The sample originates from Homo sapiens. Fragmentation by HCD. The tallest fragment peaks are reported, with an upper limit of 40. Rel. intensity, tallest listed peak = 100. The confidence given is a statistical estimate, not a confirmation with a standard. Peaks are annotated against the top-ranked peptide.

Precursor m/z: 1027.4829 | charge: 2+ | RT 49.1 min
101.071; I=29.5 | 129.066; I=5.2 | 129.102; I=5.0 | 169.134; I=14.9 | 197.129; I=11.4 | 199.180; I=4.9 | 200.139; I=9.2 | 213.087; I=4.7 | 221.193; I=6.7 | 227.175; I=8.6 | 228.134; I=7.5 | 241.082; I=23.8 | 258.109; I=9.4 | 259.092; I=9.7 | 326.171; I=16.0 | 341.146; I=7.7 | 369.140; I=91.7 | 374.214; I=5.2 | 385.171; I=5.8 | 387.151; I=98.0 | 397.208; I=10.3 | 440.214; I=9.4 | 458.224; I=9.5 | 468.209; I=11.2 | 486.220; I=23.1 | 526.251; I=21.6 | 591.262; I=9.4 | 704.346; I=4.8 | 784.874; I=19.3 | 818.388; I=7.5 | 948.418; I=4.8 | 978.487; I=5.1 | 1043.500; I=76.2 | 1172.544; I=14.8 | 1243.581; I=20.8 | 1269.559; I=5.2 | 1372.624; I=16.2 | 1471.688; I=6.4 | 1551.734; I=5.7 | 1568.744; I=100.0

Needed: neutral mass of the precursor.
Computed: 2052.951 Da. Method: (m/z − 1.00728) × 2.

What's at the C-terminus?
That is lysine (K).

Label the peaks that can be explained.
101.071 immonium Q, 129.102 y1-H2O, 169.134 int(VP-CO), 197.129 int(VP), 200.139 y2-H2O, 228.134 int(QV), 241.082 b2-H2O, 258.109 int(EQ), 259.092 b2, 326.171 int(PVE), 369.140 b3-H2O, 387.151 b3, 397.208 int(PVEA), 458.224 a4, 468.209 b4-H2O, 486.220 b4, 526.251 int(PVEAE), 591.262 y5, 704.346 y6, 784.874 y14 2+, 818.388 y7, 1043.500 y9, 1172.544 y10, 1243.581 y11, 1372.624 y12, 1471.688 y13, 1568.744 y14

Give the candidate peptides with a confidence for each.
EEQVPVEAEPQNIEDEAK
Probability correct: 99%
Other possibilities: none in contention